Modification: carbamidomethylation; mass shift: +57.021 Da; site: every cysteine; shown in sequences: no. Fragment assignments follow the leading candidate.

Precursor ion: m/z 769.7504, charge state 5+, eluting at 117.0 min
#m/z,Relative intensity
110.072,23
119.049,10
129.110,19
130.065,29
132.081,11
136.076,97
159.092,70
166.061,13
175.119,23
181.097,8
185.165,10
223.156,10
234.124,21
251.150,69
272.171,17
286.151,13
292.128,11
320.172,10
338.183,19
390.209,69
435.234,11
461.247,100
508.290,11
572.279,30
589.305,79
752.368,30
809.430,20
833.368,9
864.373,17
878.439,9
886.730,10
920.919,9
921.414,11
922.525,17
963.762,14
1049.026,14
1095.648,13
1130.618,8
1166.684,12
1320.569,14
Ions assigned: 175.119 is y1 +R, 390.209 is y4 +GSA, 461.247 is y5 +A, 589.305 is y6 +Q, 752.368 is y7 +Y, 251.150 is b2 +LH, 338.183 is b3 +S, 508.290 is b5 +LG, 833.368 is b15^2, 572.279 is y6-NH3, 286.151 is y6-H2O^2, 921.414 is y8-NH3, 320.172 is b3-H2O, 223.156 is a2, 292.128 is YQ internal, 110.072 is imm(H), 136.076 is imm(Y), 159.092 is imm(W)
Match: LHSLGPEDEGVYHCAPSAWVQHADYSWYQAGSAR - very likely, 90%
Elemental formula: C171H238N48O53S; Explained intensity: 69%; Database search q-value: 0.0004; From protein: Immunoglobulin superfamily member 8 (IGSF8, Q969P0); Position in protein: 531-564

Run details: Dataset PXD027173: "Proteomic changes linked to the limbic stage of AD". The specimen is from Homo sapiens. Conditions of this sample: material: brain tissue, entorhinal cortex; clinical group: Alzheimer's disease (Braak stage III-IV); extract: NAS-d3 chemical acetylation, unenriched peptides (global proteome and acetylome). The digestion used trypsin. Instrument and fragmentation method: Q Exactive HF, HCD.